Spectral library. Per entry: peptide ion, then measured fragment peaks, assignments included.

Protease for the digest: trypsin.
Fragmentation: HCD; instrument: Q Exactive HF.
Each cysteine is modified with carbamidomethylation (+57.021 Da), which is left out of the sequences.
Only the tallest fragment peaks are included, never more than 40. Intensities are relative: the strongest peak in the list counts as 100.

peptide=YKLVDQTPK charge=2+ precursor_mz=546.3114
84.081; 18.25 imm(K-NH3)
86.097; 22.57 imm(L/I)
88.936; 4.27
129.102; 100.00 y(1)-H2O
136.075; 19.73 imm(Y)
147.112; 6.68 y(1)
175.118; 4.03
183.112; 5.54
187.142; 5.91
201.086; 4.14
201.123; 15.23
226.154; 5.36 y(2)-H2O
229.118; 4.54
244.165; 19.98 y(2)
247.143; 4.64
270.181; 8.90
275.137; 6.98 b(2)-NH3
292.164; 23.35 b(2)
345.211; 5.26 y(3)
387.238; 5.14 b(3)-H2O
403.203; 4.92
405.245; 10.98 b(3)
432.238; 6.07
456.256; 5.36 y(8)-NH3++
464.775; 9.86 y(8)++
473.266; 9.71 y(4)
537.281; 10.03
537.794; 4.50 prec-NH3++
557.290; 6.60
564.322; 8.86
588.296; 14.22 y(5)
619.337; 5.12 b(5)
663.390; 7.78
687.364; 30.74 y(6)
690.337; 4.61
782.428; 4.28 y(7)-H2O
792.426; 4.91
800.448; 79.05 y(7)
863.468; 17.25
977.432; 10.08
How sure: secure

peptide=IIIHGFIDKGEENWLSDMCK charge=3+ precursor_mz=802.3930
199.180; 70.62 a(2)
201.122; 14.92 internal LS
215.138; 24.16
223.154; 17.03 internal IH-CO
227.174; 72.62 b(2)
251.150; 33.69 internal IH
307.142; 48.86 y(2)
434.216; 15.38
438.182; 42.52 y(3)
477.316; 24.95 b(4)
553.205; 26.31 y(4)
640.240; 100.00 y(5)
647.323; 15.13
676.858; 13.75 b(12)++
681.404; 17.71 b(6)
689.303; 84.83 y(17)+++
726.997; 23.02 y(18)+++
727.333; 44.79 y(18)+++ iso1
747.898; 13.82
748.833; 19.69 y(12)++
753.324; 86.14 y(6)
765.031; 17.41
794.483; 21.55 b(7)
806.342; 33.45 y(13)++
812.920; 17.34
909.520; 15.13 b(8)
934.496; 15.59
936.922; 24.59
939.403; 40.93 y(7)
964.928; 84.48 y(16)++
984.488; 26.97 b(17)++
1024.931; 14.15 y(17)-NH3++
1033.460; 73.17 y(17)++
1053.448; 38.03 y(8)
1054.435; 15.80
1075.424; 23.14
1090.001; 39.62 y(18)++
1090.485; 44.38
1182.473; 15.31 y(9)
1368.549; 34.48 y(11)
How sure: secure